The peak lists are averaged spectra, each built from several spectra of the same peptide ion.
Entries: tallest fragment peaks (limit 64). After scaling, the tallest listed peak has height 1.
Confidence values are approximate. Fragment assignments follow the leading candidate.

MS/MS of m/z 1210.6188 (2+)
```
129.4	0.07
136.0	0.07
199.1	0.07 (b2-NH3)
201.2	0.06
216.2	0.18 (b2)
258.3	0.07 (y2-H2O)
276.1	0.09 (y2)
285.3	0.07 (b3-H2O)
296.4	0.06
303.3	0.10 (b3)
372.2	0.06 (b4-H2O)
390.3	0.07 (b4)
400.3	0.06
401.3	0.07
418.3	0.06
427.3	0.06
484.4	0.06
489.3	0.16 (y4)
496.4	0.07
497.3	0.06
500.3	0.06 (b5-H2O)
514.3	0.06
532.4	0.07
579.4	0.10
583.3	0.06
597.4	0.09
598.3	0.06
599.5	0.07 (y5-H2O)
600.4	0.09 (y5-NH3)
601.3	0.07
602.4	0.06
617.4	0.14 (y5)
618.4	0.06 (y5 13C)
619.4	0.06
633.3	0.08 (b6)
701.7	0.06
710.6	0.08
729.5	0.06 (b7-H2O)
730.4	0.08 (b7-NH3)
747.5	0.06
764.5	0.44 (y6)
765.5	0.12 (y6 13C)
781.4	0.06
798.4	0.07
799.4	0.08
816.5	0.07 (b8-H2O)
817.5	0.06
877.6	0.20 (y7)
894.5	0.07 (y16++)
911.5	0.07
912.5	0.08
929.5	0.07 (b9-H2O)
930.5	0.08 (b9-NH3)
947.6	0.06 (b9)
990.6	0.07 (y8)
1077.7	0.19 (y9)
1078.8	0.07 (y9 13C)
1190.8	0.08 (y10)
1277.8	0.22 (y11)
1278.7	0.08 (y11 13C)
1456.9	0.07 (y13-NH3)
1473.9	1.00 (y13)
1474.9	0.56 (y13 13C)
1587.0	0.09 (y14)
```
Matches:
1) SQSSQDNSLPVSLSLIFQNVEK | near certain, 99%
PTMs: none | Monoisotopic mass: 2419.2231 Da

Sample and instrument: Organism(s): Zea mays. Peptide fragmentation: HCD. Fragment tolerance: 0.5 m/z.